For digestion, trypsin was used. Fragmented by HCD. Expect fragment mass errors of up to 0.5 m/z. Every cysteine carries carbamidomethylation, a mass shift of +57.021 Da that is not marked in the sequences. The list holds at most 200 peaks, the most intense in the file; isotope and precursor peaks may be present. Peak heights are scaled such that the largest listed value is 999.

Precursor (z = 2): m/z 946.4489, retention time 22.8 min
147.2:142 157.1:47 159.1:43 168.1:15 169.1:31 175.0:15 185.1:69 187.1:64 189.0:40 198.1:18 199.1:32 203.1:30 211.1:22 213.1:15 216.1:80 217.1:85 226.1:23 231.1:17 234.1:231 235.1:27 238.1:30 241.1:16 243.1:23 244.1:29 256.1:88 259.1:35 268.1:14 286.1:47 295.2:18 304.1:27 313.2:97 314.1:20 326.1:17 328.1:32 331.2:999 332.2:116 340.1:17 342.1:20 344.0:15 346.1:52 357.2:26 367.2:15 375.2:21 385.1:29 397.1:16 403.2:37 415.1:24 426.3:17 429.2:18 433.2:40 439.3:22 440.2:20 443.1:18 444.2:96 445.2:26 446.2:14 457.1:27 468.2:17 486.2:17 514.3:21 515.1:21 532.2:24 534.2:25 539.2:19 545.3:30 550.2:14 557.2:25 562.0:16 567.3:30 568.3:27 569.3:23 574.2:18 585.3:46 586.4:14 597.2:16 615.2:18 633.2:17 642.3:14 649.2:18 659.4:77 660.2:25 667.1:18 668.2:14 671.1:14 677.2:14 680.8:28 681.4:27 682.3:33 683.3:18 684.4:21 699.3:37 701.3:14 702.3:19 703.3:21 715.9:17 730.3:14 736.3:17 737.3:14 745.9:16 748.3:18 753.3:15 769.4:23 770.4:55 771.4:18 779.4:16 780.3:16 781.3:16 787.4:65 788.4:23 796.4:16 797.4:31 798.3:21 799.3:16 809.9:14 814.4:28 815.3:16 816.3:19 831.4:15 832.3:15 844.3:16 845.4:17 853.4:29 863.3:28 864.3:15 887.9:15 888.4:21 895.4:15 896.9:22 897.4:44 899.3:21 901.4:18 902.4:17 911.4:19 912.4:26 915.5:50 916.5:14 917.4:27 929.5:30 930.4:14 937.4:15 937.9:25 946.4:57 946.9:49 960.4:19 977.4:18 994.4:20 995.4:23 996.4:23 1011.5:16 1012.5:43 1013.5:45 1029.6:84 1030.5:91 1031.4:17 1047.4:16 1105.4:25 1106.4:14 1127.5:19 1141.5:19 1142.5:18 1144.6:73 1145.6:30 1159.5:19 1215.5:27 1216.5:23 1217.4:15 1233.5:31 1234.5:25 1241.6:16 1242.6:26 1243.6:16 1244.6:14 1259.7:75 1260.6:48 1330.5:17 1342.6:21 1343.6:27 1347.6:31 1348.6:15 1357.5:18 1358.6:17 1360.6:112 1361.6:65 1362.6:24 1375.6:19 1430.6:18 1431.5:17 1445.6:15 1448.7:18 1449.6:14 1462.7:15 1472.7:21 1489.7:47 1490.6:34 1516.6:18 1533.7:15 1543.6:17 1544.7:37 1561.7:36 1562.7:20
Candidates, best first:
#1 VSSEETDDNKQNTLPSK [confident]
Chemical formula: C76H126N22O34
Precursor mass error: +1.4 ppm
Bonds covered: 14 of 16
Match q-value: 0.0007
Residues whose order the peaks leave open: V1-S2, S3-E4
Peak assignments:
147.2 → y1
159.1 → a2
169.1 → b2-H2O
187.1 → b2
216.1 → y2-H2O
217.1 → y2-NH3
234.1 → y2
256.1 → b3-H2O
313.2 → y3-H2O
331.2 → y3
375.2 → a4
385.1 → b4-H2O
403.2 → b4
444.2 → y4
445.2 → y4 iso1
514.3 → b5-H2O
532.2 → b5
545.3 → y5
659.4 → y6
660.2 → y6 iso1
769.4 → y7-H2O
770.4 → y7-NH3
771.4 → y7-NH3 iso1
787.4 → y7
788.4 → y7 iso1
863.3 → b8
864.3 → b8 iso1
915.5 → y8
916.5 → y8 iso1
1012.5 → y9-NH3
1029.6 → y9
1105.4 → b10
1106.4 → b10 iso1
1144.6 → y10
1145.6 → y10 iso1
1215.5 → b11-H2O
1233.5 → b11
1234.5 → b11 iso1
1242.6 → y11-NH3
1243.6 → y11-NH3 iso1
1259.7 → y11
1260.6 → y11 iso1
1342.6 → y12-H2O
1343.6 → y12-NH3
1347.6 → b12
1348.6 → b12 iso1
1360.6 → y12
1361.6 → y12 iso1
1472.7 → y13-NH3
1489.7 → y13
1490.6 → y13 iso1
1544.7 → b14-NH3
1561.7 → b14
1562.7 → b14 iso1